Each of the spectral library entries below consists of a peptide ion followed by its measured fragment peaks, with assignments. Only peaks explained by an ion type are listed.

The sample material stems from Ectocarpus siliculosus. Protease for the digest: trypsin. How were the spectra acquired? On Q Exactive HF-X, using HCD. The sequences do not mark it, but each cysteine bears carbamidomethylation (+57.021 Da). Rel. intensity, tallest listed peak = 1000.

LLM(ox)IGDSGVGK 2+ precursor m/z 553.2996
BEGIN PEAKS
pico m/z 84.08, int. 134 = imm. K-NH3
pico m/z 86.10, int. 1000 = imm. L/I
pico m/z 129.10, int. 293 = y1-H2O
pico m/z 130.09, int. 56 = y1-NH3
pico m/z 147.11, int. 101 = y1
pico m/z 199.18, int. 402 = a2
pico m/z 204.13, int. 127 = y2
pico m/z 227.18, int. 173 = b2
pico m/z 360.23, int. 37 = y4
pico m/z 374.21, int. 146 = b3
pico m/z 408.22, int. 108 = y9-CH4SO 2+
pico m/z 440.22, int. 75 = y9 2+
pico m/z 447.26, int. 102 = y5
pico m/z 464.76, int. 42 = y10-CH4SO 2+
pico m/z 496.76, int. 36 = y10 2+
pico m/z 521.30, int. 57 = precursor-CH4SO 2+
pico m/z 544.27, int. 157 = y6-H2O
pico m/z 562.28, int. 41 = y6
pico m/z 619.31, int. 256 = y7
pico m/z 732.39, int. 235 = y8
pico m/z 815.43, int. 103 = y9-CH4SO
pico m/z 879.43, int. 179 = y9
END PEAKS
Confidence: very high

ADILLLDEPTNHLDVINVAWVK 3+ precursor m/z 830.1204
BEGIN PEAKS
pico m/z 187.07, int. 100 = b2
pico m/z 199.18, int. 191 = int IL-CO
pico m/z 201.12, int. 60 = int DI-CO
pico m/z 227.18, int. 270 = int IL
pico m/z 229.12, int. 73 = int DI
pico m/z 246.18, int. 178 = y2
pico m/z 272.16, int. 114 = a3
pico m/z 300.16, int. 1000 = b3
pico m/z 340.26, int. 64 = int ILL
pico m/z 342.20, int. 134 = int DIL
pico m/z 385.25, int. 139 = a4
pico m/z 413.24, int. 561 = b4
pico m/z 432.26, int. 212 = y3
pico m/z 455.28, int. 73 = int DILL
pico m/z 498.33, int. 113 = a5
pico m/z 503.30, int. 168 = y4
pico m/z 526.33, int. 247 = b5
pico m/z 716.42, int. 100 = y6
pico m/z 803.44, int. 466 = y14 2+
pico m/z 858.96, int. 224 = y15-H2O 2+
pico m/z 859.46, int. 261 = y15-NH3 2+
pico m/z 867.96, int. 142 = y15 2+
pico m/z 916.97, int. 89 = y16-NH3 2+
pico m/z 925.48, int. 280 = y16 2+
pico m/z 973.50, int. 106 = y17-NH3 2+
pico m/z 982.02, int. 436 = y17 2+
pico m/z 1038.56, int. 316 = y18 2+
pico m/z 1043.59, int. 164 = y9
pico m/z 1095.11, int. 118 = y19 2+
pico m/z 1156.68, int. 129 = y10
pico m/z 1293.73, int. 111 = y11
END PEAKS
Confidence: very high

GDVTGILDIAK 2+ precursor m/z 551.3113
BEGIN PEAKS
pico m/z 84.08, int. 652 = imm. K-NH3
pico m/z 86.10, int. 1000 = imm. L/I
pico m/z 129.10, int. 763 = y1-H2O
pico m/z 130.09, int. 392 = y1-NH3
pico m/z 147.11, int. 703 = y1
pico m/z 173.06, int. 194 = b2
pico m/z 201.12, int. 250 = y2-NH3
pico m/z 218.15, int. 237 = y2
pico m/z 272.12, int. 219 = b3
pico m/z 272.16, int. 103 = int TGI
pico m/z 331.24, int. 177 = y3
pico m/z 373.17, int. 182 = b4
pico m/z 399.23, int. 168 = int GILD
pico m/z 446.26, int. 173 = y4
pico m/z 559.35, int. 290 = y5
pico m/z 729.45, int. 629 = y7
pico m/z 830.50, int. 555 = y8
END PEAKS
Confidence: very high

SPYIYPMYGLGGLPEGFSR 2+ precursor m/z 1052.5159
BEGIN PEAKS
pico m/z 157.10, int. 52 = a2
pico m/z 175.12, int. 47 = y1
pico m/z 185.09, int. 118 = b2
pico m/z 233.13, int. 66 = int PY-CO
pico m/z 249.16, int. 60 = int YI-CO
pico m/z 261.12, int. 130 = int PY
pico m/z 277.16, int. 45 = int YI
pico m/z 330.14, int. 79 = b3-H2O
pico m/z 348.16, int. 584 = b3
pico m/z 374.21, int. 77 = int PYI
pico m/z 392.17, int. 24 = int YPM
pico m/z 433.24, int. 188 = a4
pico m/z 443.23, int. 26 = b4-H2O
pico m/z 461.24, int. 291 = b4
pico m/z 466.24, int. 80 = y4
pico m/z 537.27, int. 29 = int PYIY
pico m/z 596.31, int. 110 = a5
pico m/z 606.29, int. 45 = b5-H2O
pico m/z 624.31, int. 106 = b5
pico m/z 675.31, int. 23 = y6-NH3
pico m/z 692.34, int. 160 = y6
pico m/z 740.86, int. 51 = y14 2+
pico m/z 805.42, int. 25 = y7
pico m/z 822.39, int. 60 = y15 2+
pico m/z 862.44, int. 31 = y8
pico m/z 919.46, int. 145 = y9
pico m/z 1032.54, int. 40 = y10
pico m/z 1089.57, int. 156 = y11
pico m/z 1252.63, int. 115 = y12
pico m/z 1383.65, int. 60 = y13
pico m/z 1462.70, int. 24 = y14-H2O
pico m/z 1463.72, int. 29 = y14-NH3
pico m/z 1480.73, int. 1000 = y14
pico m/z 1643.79, int. 312 = y15
pico m/z 1919.93, int. 36 = y17
END PEAKS
Confidence: very high

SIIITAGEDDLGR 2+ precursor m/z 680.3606
BEGIN PEAKS
pico m/z 102.06, int. 343 = imm. E
pico m/z 173.13, int. 651 = a2
pico m/z 175.12, int. 320 = y1
pico m/z 201.12, int. 885 = b2
pico m/z 314.21, int. 687 = b3
pico m/z 345.22, int. 235 = y3
pico m/z 460.25, int. 98 = y4
pico m/z 575.27, int. 98 = y5
pico m/z 704.32, int. 105 = y6
pico m/z 761.34, int. 488 = y7
pico m/z 832.38, int. 429 = y8
pico m/z 933.43, int. 1000 = y9
pico m/z 1046.51, int. 417 = y10
pico m/z 1159.60, int. 156 = y11
END PEAKS
Confidence: very high